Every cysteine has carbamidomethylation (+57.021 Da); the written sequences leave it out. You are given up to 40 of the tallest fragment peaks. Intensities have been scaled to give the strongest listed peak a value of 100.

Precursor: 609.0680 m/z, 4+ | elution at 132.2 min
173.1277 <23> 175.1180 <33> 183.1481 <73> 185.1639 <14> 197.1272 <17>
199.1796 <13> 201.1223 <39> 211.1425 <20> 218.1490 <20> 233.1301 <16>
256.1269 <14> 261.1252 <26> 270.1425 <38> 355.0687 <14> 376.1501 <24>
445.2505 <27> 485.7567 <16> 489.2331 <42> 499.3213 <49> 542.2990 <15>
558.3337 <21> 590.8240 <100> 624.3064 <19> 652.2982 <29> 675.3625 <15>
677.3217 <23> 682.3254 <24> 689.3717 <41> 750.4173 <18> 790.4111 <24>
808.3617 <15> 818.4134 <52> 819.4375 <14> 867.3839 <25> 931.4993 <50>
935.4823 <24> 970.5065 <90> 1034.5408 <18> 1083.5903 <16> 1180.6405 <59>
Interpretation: M[+15.9949]LDLYSQISSVPIGYNHPALAK
Chance of being right: 99%
Mods: oxidation on M1 | Chemical formula: C110H173N27O33S | Theoretical neutral mass: 2432.2410 Da | Error: +0.8 ppm | Intensity explained: 62% | Bond coverage: 11 of 21 | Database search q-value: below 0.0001 | Protein: 4-aminobutyrate aminotransferase, mitochondrial (Abat, P61922) | Protein positions: 93-114 | Organism: Mus musculus | Measured neutral mass: 2432.243 Da | Stretches of unproven order: M1-L2, S6-Q7, I8-V11, G14-Y15, N16-H17, P18-L20, A21-K22
Fragment ions: 218.15: y_2; 499.32: y_5; 750.42: y_7; 970.51: y_9; 485.76: y_9^2; 1083.59: y_10; 542.30: y_10^2; 1180.64: y_11; 590.82: y_11^2; 261.13: b_2; 376.15: b_3; 489.23: b_4; 652.30: b_5; 867.38: b_7; 201.12: y_2-17; 675.36: y_13-17^2; 197.13: b_2-64; 233.13: a_2; 624.31: a_5; 183.15: int PI-28; 211.14: int PI; 682.33: int PIGYNH

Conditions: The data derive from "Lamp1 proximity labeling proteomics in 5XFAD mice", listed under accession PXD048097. Species: Mus musculus. The sample: treatment: proximity labeling with Lamp1 bait. Protease used: trypsin. MS2 spectra: HCD, acquired on Q Exactive.